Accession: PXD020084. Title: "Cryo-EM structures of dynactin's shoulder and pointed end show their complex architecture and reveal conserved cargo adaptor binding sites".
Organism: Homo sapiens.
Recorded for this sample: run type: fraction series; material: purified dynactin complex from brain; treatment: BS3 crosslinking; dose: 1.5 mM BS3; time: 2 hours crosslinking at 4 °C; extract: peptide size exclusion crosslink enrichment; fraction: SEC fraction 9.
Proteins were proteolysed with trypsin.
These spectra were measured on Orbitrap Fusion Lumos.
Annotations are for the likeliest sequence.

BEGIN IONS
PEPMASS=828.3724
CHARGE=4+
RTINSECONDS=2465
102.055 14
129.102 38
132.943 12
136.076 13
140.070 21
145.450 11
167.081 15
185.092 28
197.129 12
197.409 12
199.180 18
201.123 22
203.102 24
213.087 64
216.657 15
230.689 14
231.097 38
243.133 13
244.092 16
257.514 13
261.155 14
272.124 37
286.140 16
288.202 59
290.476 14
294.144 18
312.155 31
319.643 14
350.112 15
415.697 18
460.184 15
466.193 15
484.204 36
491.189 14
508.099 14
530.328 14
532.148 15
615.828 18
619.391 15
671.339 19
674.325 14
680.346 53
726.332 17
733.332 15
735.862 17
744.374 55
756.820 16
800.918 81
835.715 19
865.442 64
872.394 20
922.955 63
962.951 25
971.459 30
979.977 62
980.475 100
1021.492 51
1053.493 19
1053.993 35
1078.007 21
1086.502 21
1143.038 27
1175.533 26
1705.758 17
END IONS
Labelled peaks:
288.202: y2 +LR
530.328: y4 +LE
615.828: y10++
680.346: y11++ +E
744.374: y12++ +Q
800.918: y13++ +L
865.442: y14++ +E
922.955: y15++ +D
979.977: y16++ +N
1053.493: y17++ +M(+15.99)
231.097: b2 +ET
671.339: y11-H2O++
735.862: y12-NH3++
971.459: y16-NH3++
1021.492: y17-CH4SO++
213.087: b2-H2O
312.155: b3-H2O
484.204: b5-H2O
726.332: b7-H2O
102.055: a1
203.102: a2
201.123: TV internal
243.133: LE internal
244.092: NE internal
272.124: VGD internal
286.140: GDL internal
980.475: y16++ M+1
1053.993: y17++ M+1
Peptide matches:
#1 ETVGDLEAM(+15.99)NEM(+15.99)NDELQENARETELELR	highly likely, 90%
Theoretical neutral mass: 3309.4613 Da
Intensity explained: 63%
Bonds covered: 11 of 27
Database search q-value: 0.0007